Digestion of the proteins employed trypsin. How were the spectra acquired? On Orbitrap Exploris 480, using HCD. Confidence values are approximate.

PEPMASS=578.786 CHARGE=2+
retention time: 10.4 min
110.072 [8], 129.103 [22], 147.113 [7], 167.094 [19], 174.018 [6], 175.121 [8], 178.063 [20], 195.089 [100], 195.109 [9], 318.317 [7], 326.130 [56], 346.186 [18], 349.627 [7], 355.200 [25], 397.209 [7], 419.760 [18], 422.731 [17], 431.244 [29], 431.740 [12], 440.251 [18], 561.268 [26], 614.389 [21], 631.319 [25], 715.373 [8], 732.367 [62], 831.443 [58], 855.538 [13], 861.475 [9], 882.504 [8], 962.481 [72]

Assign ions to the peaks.
y1 +R (175.121); y3 +NG (346.186); y6 +AVD (631.319); y7 +T (732.367); y8 +V (831.443); y9 +M (962.481); b2 +GH (195.089); b3 +M (326.130); a2 (167.094); Imm-H (110.072)

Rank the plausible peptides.
GHMVTAVDNGR
Match confidence: 0.99
Other contenders: none close

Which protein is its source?
Sensory/regulatory protein RpfC (C3Y92_03720, A0A4P6HYI3, Solidesulfovibrio carbinolicus), residues 560 to 570.

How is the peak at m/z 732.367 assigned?
It is y7 at m/z 732.367: the last 7 residues (TAVDNGR), charge 1+.

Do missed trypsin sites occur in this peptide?
There are none.

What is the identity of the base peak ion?
Identity of m/z 195.089: b2 - the first 2 residues (GH), charge 1+.